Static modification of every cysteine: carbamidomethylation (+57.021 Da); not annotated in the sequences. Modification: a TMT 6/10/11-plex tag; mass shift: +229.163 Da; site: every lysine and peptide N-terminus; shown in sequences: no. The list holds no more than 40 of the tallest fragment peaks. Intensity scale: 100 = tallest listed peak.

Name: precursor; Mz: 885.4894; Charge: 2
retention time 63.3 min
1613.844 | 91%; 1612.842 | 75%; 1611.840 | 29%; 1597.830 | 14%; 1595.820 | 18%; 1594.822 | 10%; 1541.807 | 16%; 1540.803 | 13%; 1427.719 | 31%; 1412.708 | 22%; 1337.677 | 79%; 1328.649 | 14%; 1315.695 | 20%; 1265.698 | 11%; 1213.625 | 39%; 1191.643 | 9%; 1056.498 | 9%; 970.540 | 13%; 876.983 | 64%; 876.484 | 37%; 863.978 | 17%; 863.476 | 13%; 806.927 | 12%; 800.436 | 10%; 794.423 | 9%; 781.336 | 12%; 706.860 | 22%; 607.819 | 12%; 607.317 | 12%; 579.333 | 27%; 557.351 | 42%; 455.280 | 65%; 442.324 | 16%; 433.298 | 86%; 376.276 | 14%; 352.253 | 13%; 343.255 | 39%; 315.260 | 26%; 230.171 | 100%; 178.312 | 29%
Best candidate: IVDNETISVDGK plus a sodium ion in place of a proton (+21.982 Da), site not determined
Probability: 90%
Alternative assignments: none found
Observed mass: 1768.964 Da
Labelled peaks:
1613.844 | 91% <?>; 1612.842 | 75% <?>; 1611.840 | 29% <?>; 1597.830 | 14% <?>; 1595.820 | 18% <?>; 1594.822 | 10% <?>; 1541.807 | 16% <?>; 1540.803 | 13% <?>; 1427.719 | 31% <y11>; 1412.708 | 22% <?>; 1337.677 | 79% <b10>; 1328.649 | 14% <y10>; 1315.695 | 20% <?>; 1265.698 | 11% <?>; 1213.625 | 39% <y9>; 1191.643 | 9% <?>; 1056.498 | 9% <?>; 970.540 | 13% <y7>; 876.983 | 64% <precursor-NH3 2+>; 876.484 | 37% <precursor-H2O 2+>; 863.978 | 17% <?>; 863.476 | 13% <?>; 806.927 | 12% <?>; 800.436 | 10% <b5>; 794.423 | 9% <?>; 781.336 | 12% <?>; 706.860 | 22% <?>; 607.819 | 12% <y9 2+ 13C>; 607.317 | 12% <y9 2+>; 579.333 | 27% <?>; 557.351 | 42% <b3>; 455.280 | 65% <?>; 442.324 | 16% <b2>; 433.298 | 86% <y2>; 376.276 | 14% <y1>; 352.253 | 13% <?>; 343.255 | 39% <b1>; 315.260 | 26% <a1>; 230.171 | 100% <cleaved tag>; 178.312 | 29% <?>

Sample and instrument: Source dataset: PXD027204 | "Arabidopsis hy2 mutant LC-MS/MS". Source species: Arabidopsis thaliana. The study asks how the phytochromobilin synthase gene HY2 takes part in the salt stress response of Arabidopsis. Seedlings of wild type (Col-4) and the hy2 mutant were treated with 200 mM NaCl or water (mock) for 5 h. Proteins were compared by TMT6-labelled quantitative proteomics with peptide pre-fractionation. Conditions of this sample: strain: Col-4; material: seedlings; genotype: wild type; medium: half-strength Murashige and Skoog, 1% sucrose, agar; fraction: 5. Proteolysis: trypsin. Measured on Orbitrap Fusion Lumos (HCD).